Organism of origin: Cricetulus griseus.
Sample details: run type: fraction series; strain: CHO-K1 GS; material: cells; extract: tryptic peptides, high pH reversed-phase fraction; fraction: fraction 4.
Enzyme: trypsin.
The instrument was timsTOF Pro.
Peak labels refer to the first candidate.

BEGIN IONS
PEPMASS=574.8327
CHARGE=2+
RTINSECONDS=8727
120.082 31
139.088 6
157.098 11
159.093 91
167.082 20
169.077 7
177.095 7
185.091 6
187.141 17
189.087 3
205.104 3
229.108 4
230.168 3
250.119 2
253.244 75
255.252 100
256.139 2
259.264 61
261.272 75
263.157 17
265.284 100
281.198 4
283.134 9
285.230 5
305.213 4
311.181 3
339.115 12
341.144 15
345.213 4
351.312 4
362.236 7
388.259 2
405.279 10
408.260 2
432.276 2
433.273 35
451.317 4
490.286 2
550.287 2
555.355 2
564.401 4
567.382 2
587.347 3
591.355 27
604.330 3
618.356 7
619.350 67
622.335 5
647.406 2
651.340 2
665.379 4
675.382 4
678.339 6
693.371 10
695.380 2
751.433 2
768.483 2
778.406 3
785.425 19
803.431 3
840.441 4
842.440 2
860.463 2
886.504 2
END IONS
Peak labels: [(159.093, "imm. W"), (305.213, "tag ion"), (362.236, "b1+"), (405.279, "a2+"), (433.273, "b2+"), (591.355, "a3+"), (619.350, "b3+"), (785.425, "b5-H2O+"), (803.431, "b5+")]
Call: [+304.2071]-GAWPSTLL
Conf.: moderate, 80%
Other contenders: anything else (very weak, 20%)